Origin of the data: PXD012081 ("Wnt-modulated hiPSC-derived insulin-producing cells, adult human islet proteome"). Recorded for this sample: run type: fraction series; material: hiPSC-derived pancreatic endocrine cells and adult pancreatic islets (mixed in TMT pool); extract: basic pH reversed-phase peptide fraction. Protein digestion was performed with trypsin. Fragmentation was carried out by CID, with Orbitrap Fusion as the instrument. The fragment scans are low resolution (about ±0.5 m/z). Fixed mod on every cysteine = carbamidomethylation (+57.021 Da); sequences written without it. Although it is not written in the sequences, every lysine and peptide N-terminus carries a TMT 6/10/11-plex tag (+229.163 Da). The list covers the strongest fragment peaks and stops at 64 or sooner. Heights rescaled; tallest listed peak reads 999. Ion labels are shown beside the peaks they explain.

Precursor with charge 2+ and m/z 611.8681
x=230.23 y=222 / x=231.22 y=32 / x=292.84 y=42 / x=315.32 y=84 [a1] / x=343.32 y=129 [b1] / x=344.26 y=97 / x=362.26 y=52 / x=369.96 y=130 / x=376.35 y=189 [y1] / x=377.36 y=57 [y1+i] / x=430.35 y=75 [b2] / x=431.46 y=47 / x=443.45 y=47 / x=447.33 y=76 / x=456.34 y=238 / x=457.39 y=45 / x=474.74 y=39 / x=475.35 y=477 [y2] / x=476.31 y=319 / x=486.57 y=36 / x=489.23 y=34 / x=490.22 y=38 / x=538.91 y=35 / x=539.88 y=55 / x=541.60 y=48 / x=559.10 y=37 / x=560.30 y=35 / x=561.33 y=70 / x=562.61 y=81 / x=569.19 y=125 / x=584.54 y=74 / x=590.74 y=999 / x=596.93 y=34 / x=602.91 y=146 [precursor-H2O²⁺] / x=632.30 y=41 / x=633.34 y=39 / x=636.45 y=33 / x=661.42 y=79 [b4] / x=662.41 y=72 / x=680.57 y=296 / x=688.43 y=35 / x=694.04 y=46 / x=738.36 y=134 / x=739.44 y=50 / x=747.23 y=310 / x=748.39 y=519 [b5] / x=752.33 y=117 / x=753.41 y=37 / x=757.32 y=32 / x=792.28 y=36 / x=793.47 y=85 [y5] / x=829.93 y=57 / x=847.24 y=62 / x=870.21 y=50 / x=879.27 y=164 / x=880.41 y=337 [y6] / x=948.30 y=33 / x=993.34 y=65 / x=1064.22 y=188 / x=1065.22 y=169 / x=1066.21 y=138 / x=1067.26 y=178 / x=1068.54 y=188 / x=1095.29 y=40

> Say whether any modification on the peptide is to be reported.
No, none.

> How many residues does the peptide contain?
Residues: 7.

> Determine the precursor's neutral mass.
1221.722 Da, found by subtracting 1.00728 from the m/z and multiplying the difference by 2.

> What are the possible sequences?
* LSCASVK: confident

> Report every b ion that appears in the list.
b1, b2, b4 and b5.

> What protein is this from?
Resistin-like beta (RETNLB, Q9BQ08), residues 53 to 59.

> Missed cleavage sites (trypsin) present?
No.